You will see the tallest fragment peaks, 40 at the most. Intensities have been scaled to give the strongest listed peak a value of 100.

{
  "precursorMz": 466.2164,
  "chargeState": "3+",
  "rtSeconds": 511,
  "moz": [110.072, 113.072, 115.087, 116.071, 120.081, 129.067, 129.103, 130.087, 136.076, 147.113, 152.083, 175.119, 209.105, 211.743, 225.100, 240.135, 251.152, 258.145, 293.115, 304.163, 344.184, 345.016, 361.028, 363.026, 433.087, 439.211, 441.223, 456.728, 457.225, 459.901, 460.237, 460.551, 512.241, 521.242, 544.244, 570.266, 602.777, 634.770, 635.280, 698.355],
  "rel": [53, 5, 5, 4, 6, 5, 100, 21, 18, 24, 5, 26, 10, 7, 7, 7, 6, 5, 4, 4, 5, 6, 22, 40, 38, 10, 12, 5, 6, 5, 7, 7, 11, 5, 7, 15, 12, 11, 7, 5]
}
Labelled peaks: 110.072 = immonium H | 175.119 = y1 | 136.076 = immonium Y | 570.266 = y4 | 602.777 = y9-CH4SO^2+ | 441.223 = y3 | 634.770 = y9^2+ | 544.244 = y8-H2O^2+ | 698.355 = y5 | 304.163 = y2
Leading candidate: KYEM[Oxidation]MKEHER, probability 0.50 or KYEMM[Oxidation]KEHER, probability 0.45
Source protein: Nucleobindin-2 (NUCB2, P80303)
Organism: Homo sapiens

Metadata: This sample is of Homo sapiens origin. Proteolysis: trypsin. Measurements were performed with Orbitrap Fusion Lumos as the instrument.